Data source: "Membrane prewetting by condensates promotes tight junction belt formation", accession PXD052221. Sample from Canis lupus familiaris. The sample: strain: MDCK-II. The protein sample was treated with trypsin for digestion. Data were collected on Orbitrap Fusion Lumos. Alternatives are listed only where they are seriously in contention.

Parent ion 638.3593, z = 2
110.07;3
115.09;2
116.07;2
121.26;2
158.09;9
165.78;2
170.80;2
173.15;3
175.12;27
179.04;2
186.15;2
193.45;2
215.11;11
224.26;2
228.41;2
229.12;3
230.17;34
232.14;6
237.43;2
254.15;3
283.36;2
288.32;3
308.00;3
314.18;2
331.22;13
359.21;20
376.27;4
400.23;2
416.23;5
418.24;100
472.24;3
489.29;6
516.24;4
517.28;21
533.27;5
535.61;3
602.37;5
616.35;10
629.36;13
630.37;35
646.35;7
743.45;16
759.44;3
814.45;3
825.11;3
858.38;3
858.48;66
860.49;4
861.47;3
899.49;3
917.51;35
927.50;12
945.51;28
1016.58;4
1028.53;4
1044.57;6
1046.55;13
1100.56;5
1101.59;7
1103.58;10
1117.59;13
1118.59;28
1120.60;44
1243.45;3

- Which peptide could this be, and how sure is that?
  1. (tmt)-EGTLLDSVGR | near certain

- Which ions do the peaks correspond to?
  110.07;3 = ?
115.09;2 = ?
116.07;2 = ?
121.26;2 = ?
158.09;9 = y1-NH3
165.78;2 = ?
170.80;2 = ?
173.15;3 = ?
175.12;27 = y1
179.04;2 = ?
186.15;2 = ?
193.45;2 = ?
215.11;11 = y2-NH3
224.26;2 = ?
228.41;2 = ?
229.12;3 = LD internal
230.17;34 = intact tag
232.14;6 = y2
237.43;2 = ?
254.15;3 = ?
283.36;2 = ?
288.32;3 = ?
308.00;3 = ?
314.18;2 = y3-NH3
331.22;13 = a1
359.21;20 = b1
376.27;4 = ?
400.23;2 = y4-H2O
416.23;5 = b2
418.24;100 = y4
472.24;3 = ?
489.29;6 = a3
516.24;4 = y5-NH3
517.28;21 = b3
533.27;5 = y5
535.61;3 = ?
602.37;5 = a4
616.35;10 = ?
629.36;13 = prec-H2O++
630.37;35 = b4
646.35;7 = y6
743.45;16 = b5
759.44;3 = y7
814.45;3 = ?
825.11;3 = ?
858.38;3 = ?
858.48;66 = b6
860.49;4 = y8
861.47;3 = ?
899.49;3 = y9-H2O
917.51;35 = y9
927.50;12 = b7-H2O
945.51;28 = b7
1016.58;4 = a8
1028.53;4 = ?
1044.57;6 = b8
1046.55;13 = ?
1100.56;5 = ?
1101.59;7 = b9
1103.58;10 = ?
1117.59;13 = ?
1118.59;28 = ?
1120.60;44 = ?
1243.45;3 = ?

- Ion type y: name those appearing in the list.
  y1, y2, y4, y5, y6, y7, y8 and y9.